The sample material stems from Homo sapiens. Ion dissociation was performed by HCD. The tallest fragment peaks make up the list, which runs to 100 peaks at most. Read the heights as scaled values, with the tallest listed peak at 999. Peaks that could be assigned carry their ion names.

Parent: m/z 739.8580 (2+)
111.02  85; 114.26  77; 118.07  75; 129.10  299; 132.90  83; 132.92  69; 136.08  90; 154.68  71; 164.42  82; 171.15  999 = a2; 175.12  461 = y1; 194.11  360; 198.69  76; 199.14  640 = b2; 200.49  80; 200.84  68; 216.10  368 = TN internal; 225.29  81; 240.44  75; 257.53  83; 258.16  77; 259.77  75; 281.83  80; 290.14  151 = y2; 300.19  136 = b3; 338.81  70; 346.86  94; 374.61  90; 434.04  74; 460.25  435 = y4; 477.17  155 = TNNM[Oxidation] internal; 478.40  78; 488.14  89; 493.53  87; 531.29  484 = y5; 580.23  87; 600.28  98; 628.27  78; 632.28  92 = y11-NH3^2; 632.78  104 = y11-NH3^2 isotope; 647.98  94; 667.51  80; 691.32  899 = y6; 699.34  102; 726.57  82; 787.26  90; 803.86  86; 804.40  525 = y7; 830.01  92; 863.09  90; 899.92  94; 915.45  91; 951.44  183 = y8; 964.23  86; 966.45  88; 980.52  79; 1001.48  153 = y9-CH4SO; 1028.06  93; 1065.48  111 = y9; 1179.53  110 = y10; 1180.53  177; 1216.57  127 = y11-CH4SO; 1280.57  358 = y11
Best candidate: VVTNNM[Oxidation]IC[Carbamidomethyl]AGLDR
Chance of being right: 99%
Modifications: oxidation on M6 and carbamidomethylation on C8 | Chemical formula: C59H103N19O21S2 | Calculated mass: 1477.7017 Da | Error: -0.2 ppm | Matched intensity: 60% | Protein match: Kallikrein-10 (KLK10, O43240) | Location: 208-220 | Taxon: Homo sapiens